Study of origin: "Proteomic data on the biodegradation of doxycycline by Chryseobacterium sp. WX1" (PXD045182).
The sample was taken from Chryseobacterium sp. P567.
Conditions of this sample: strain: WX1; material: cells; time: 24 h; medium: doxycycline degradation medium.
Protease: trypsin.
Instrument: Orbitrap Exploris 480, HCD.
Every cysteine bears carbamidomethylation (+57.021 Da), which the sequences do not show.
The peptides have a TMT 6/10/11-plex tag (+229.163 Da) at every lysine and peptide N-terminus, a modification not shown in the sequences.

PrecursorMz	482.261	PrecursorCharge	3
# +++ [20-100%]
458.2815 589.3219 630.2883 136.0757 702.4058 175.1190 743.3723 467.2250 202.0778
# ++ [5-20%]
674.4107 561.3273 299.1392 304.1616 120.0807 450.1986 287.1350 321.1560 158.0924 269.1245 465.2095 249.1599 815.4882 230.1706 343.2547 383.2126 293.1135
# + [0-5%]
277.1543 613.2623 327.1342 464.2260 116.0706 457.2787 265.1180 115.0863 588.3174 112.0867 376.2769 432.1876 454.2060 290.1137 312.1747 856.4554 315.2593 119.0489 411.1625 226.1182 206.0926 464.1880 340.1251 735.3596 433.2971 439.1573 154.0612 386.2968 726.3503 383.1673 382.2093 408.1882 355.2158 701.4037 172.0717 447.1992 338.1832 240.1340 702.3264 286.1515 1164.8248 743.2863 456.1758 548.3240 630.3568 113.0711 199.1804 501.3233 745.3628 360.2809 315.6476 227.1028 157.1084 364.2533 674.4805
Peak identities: b2 at 458.2815, b3 at 589.3219, y4 at 630.2883, Imm-Y at 136.0757, b4 at 702.4058, y1 at 175.1190, y5 at 743.3723, y3 at 467.2250, a4 at 674.4107, a3 at 561.3273, internal YY-CO at 299.1392, y2 at 304.1616, y3-NH3 at 450.1986, y2-NH3 at 287.1350, y1-NH3 at 158.0924, internal IY-CO at 249.1599, b5 at 815.4882, tag ion at 230.1706, b1 at 343.2547, internal YE at 293.1135, internal IY at 277.1543, y4-NH3 at 613.2623, internal YY at 327.1342, internal YE-CO at 265.1180, Imm-R-NH3 at 112.0867, y6 at 856.4554, a1 at 315.2593, y5-NH3 at 726.3503, y2-H2O at 286.1515, internal YYE at 456.1758, y4++ at 315.6476, y1-H2O at 157.1084
Candidate peptides:
- LDMIIYYER | 0.99
Theoretical neutral mass: 1443.7635 Da | Cleavages seen: 8 of 8 | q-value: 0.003 | Residues whose order the peaks leave open: none